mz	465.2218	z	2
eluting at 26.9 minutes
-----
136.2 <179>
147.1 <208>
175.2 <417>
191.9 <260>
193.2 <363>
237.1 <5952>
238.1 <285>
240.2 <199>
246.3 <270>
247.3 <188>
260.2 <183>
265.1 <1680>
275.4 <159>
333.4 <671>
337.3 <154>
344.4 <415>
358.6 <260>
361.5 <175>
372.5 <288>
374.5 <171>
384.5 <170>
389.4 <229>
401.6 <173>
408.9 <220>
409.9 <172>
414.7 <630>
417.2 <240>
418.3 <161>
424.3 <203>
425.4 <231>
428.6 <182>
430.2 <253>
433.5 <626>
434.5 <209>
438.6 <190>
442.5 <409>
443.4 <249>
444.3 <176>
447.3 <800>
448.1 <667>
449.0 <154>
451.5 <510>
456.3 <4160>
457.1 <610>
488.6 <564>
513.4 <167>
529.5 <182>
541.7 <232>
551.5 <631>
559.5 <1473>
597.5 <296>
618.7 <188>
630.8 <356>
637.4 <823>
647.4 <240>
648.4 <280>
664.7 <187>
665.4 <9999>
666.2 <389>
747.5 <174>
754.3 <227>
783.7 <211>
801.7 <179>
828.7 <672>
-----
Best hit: TYNW(diox)SVK
Confidence in the match: 90%
Formula: C42H60N10O14
Precursor error: +0.0 ppm
Share of listed intensity explained: 59%
Backbone bonds with an ion: 5 of 6
Observed mass: 928.429 Da
Order not fixed by the main ion series: T1-Y2
Peak labels: y5 at 665.4, a2 at 237.1, parent-H2O(2+) at 456.3, b2 at 265.1, y3 at 333.4, y4 at 551.5, b4 at 597.5, y5-NH3 at 648.4, y2 at 246.3, y5-H2O at 647.4, y1 at 147.1

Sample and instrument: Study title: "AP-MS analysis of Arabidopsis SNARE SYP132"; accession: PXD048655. This one is from Arabidopsis thaliana. Cleaved with trypsin. These are CID spectra acquired on LTQ Orbitrap Elite. Fragment masses are of low resolution, good to about 0.5 m/z.